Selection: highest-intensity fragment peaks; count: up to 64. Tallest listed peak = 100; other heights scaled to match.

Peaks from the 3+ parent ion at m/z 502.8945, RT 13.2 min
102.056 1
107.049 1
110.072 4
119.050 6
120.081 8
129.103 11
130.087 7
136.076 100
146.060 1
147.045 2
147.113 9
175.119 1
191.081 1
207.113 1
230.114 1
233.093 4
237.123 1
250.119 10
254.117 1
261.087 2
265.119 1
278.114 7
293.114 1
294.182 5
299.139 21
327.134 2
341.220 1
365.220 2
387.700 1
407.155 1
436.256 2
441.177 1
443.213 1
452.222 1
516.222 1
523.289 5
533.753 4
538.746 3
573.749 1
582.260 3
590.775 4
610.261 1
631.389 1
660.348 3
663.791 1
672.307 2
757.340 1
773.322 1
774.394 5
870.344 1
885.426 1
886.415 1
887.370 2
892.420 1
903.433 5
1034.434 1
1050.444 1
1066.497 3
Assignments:
  102.056 immonium E
  110.072 immonium H
  120.081 immonium F
  129.103 y1-H2O
  130.087 y1-NH3
  136.076 immonium Y
  147.113 y1
  230.114 internal-SAA
  250.119 internal-YN-CO
  265.119 internal-YE-CO
  278.114 internal-YN
  293.114 internal-YE
  294.182 y2
  299.139 a2
  327.134 b2
  365.220 y3
  387.700 y7 2+
  407.155 internal-NYE
  436.256 y4
  441.177 b3
  443.213 y8-H2O 2+
  452.222 y8 2+
  523.289 y5
  533.753 y9 2+
  582.260 y10-NH3 2+
  590.775 y10 2+
  660.348 y6
  663.791 y11-NH3 2+
  672.307 y11 2+
  774.394 y7
  885.426 y8-H2O
  886.415 y8-NH3
  903.433 y8
  1066.497 y9
Proposed sequence: YYNYENHSAAFK
P(correct): 0.99
Mods: none | Elemental formula: C70H91N17O21 | Error: +2.7 ppm | Backbone bonds with an ion: 11 of 11 | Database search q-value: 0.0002 | Protein match: Spermidine synthase (PF3D7_1129000, Q8II73) | Neutral mass: 1505.662 Da | Stretches of unproven order: none

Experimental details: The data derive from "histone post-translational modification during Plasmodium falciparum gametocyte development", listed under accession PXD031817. Organism of origin: Plasmodium falciparum 3D7. The study characterizes histone post-translational modifications in Plasmodium falciparum gametocytes across development. Histones were extracted from early (day 4, stage II), middle (day 8, stage III-IV) and late (day 12, stage V) gametocytes and analysed by mass spectrometry. Proteins were subjected to digestion with trypsin. The data come from Q Exactive Plus.